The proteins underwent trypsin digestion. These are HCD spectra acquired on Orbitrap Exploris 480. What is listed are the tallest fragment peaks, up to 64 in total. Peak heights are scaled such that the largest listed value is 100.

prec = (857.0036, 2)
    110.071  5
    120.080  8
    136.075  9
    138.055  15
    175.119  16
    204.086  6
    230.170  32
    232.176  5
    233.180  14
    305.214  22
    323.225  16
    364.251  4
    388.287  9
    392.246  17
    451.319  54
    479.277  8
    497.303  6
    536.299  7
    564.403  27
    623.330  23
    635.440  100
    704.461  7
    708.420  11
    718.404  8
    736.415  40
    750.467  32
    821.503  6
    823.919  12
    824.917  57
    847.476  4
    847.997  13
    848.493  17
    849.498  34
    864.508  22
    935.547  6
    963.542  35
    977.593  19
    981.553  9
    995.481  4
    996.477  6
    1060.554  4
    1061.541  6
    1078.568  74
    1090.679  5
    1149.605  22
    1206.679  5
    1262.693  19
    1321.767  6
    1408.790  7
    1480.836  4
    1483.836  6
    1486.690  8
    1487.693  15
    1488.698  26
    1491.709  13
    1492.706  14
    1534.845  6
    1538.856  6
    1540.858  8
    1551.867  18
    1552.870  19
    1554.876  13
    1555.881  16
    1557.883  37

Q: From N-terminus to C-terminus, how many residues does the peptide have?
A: 11 residues in total.

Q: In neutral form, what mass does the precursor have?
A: 1711.993 Da, which is the difference m/z − 1.00728 multiplied by 2.

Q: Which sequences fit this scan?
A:
* (+304.21)-SSGSLLNN(+0.98)AIK(+304.21), probability 99%

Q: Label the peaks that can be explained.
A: 305.214 is cleaved tag | 364.251 is a1 | 392.246 is b1 | 451.319 is y1 | 479.277 is b2 | 536.299 is b3 | 564.403 is y2 | 623.330 is b4 | 635.440 is y3 | 708.420 is a5 | 718.404 is b5-H2O | 736.415 is b5 | 750.467 is y4 | 821.503 is a6 | 847.476 is y5-NH3 | 847.997 is precursor-H2O++ | 848.493 is precursor-NH3++ | 849.498 is b6 | 864.508 is y5 | 935.547 is a7 | 963.542 is b7 | 977.593 is y6 | 1060.554 is b8-H2O | 1061.541 is b8-NH3 | 1078.568 is b8 | 1090.679 is y7 | 1149.605 is b9 | 1262.693 is b10 | 1321.767 is y10